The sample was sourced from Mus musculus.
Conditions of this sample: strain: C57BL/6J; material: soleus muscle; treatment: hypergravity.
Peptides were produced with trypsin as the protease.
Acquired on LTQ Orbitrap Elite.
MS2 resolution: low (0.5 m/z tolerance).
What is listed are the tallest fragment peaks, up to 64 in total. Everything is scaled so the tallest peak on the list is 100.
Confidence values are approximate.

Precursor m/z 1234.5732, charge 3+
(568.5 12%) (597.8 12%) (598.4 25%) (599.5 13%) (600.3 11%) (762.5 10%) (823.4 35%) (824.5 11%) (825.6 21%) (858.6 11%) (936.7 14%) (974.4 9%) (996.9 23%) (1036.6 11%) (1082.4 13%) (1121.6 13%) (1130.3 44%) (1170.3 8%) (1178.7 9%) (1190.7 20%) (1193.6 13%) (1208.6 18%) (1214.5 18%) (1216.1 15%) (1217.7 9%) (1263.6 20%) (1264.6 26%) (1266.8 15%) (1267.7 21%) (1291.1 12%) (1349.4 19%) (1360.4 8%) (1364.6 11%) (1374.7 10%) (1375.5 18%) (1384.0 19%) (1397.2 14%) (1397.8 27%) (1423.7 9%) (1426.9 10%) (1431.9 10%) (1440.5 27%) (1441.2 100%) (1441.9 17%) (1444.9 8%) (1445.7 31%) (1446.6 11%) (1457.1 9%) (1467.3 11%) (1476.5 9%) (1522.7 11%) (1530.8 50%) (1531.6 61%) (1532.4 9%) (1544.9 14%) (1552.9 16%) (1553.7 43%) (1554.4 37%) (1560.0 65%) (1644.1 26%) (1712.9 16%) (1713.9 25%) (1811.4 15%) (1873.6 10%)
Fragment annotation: none made
Peptide: unidentified